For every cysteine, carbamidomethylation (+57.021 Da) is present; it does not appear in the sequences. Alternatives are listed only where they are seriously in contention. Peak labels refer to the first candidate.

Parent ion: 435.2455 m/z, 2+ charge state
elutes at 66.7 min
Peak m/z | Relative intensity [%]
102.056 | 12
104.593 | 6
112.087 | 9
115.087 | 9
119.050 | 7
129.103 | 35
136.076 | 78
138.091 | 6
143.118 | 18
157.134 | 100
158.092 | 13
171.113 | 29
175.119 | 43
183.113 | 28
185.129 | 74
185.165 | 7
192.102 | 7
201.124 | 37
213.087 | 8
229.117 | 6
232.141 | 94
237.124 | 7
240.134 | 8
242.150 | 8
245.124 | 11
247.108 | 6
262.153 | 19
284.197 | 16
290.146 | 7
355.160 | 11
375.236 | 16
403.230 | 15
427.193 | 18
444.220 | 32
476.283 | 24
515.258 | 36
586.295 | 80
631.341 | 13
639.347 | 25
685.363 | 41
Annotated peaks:
175.12	y1+
232.14	y2+
444.22	y4+
515.26	y5+
586.30	y6+
685.36	y7+
185.13	b2+
284.20	b3+
158.09	y1-NH3+
427.19	y4-NH3+
157.13	a2+
143.12	internal VA-CO
171.11	internal VA
213.09	internal PD
240.13	internal AAP
242.15	internal VAA
355.16	internal AAPD
112.09	imm. R-NH3
Possible identities: {"ALVAAPDGR": 0.99}
Mods: none
Chemical formula: C37H64N12O12
Mass error: -0.3 ppm
Bond coverage: 6 of 8
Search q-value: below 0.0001
Source protein: Porphobilinogen deaminase (hemC, Q7WKM1)
Residues: 262-270
Measured neutral mass: 868.476 Da
Stretches of unproven order: A1-L2, P6-D7

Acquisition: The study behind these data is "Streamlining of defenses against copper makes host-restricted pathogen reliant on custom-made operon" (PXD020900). The sample originates from Bordetella bronchiseptica. French press lysis; ultracentrifugation into soluble and insoluble fractions; short SDS-PAGE stacking, one gel slice per sample, in-gel trypsin digestion; nanoLC C18 500 mm, 170 min gradient; Q Exactive HCD top-15 DDA. Sample conditions: material: cells; medium: Stainer-Scholte medium. The proteins were cleaved with trypsin. MS used: Q Exactive.